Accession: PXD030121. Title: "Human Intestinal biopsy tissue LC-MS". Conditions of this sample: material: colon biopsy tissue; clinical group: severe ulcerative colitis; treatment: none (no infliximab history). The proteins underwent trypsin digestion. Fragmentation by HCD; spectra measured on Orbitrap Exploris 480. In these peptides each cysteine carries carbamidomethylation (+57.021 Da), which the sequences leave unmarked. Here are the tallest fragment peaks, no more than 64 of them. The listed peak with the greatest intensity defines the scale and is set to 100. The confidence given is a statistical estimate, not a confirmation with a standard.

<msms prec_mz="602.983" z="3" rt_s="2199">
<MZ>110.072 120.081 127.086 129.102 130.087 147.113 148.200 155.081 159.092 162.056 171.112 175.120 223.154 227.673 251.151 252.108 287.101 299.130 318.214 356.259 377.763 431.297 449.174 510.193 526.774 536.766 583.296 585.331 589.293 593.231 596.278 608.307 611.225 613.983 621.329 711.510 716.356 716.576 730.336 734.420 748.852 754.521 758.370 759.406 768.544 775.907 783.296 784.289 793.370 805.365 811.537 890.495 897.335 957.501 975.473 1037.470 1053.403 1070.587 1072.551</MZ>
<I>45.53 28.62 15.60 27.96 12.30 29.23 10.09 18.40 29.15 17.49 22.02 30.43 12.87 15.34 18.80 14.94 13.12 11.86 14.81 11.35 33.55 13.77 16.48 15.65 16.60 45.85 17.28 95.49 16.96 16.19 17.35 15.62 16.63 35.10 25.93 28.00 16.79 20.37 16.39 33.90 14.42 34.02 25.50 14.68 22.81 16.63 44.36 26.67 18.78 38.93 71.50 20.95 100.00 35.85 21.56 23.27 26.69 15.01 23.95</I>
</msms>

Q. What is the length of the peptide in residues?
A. It has 16 residues.

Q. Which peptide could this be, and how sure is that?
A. HNEETGDNVGPLIIK(+43.01)K
ID confidence: 0.90
Other possibilities: n/a

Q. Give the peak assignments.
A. b8 897.34 | y7 811.54 | H immonium 110.07 | b7 783.30 | y6 754.52 | y6++ 377.76 | y1 147.11 | y1-H2O 129.10 | b10 1053.40 | b8++ 449.17 | b5-H2O 593.23 | b4 510.19 | b2 252.11 | y2 318.21 | y3 431.30 | GDN internal 287.10 | y1-NH3 130.09

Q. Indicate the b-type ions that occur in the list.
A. b2, b4, b7, b8 and b10.